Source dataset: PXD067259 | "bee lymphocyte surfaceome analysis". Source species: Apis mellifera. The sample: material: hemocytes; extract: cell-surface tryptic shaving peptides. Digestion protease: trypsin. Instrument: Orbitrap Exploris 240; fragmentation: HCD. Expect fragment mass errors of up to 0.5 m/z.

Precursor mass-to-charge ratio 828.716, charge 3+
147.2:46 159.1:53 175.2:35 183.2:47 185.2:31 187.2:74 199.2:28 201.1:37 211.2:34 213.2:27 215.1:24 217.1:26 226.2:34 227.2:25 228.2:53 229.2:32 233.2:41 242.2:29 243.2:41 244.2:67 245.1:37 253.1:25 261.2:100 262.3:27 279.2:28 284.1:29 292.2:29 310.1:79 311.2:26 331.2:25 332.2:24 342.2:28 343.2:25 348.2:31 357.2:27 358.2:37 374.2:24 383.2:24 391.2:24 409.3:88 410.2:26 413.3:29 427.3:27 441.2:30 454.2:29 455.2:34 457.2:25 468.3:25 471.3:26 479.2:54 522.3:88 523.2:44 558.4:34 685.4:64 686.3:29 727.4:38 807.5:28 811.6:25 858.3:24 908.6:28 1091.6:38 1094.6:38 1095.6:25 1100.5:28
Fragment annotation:
ion	m/z
y1 +K	147.2
y2 +N	261.2
y4 +SM	479.2
y7 +SLQ	807.5
y8 +T	908.6
y10 +GE	1094.6
b3 +DGH	310.1
b4 +V	409.3
b5 +L	522.3
b6 +Y	685.4
b9 +QYD	1091.6
y2-H2O	243.2
y3-H2O	374.2
b3-H2O	292.2
b4-H2O	391.2
b4 iso1	410.2
b6 iso1	686.3
y10 iso1	1095.6
Assignment: DGHVLYQYDLGEGETSLQSMNK
Est. probability: 99%
Runners-up: none in contention
Monoisotopic mass: 2483.1275 Da
Intensity explained: 36%
Bonds covered: 11 of 21
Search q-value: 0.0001
Source protein: Laminin subunit alpha (LOC412663, A0A7M7MR84)
Position in protein: 2912-2933
Protein's organism: Apis mellifera
Precursor neutral mass: 2483.126 Da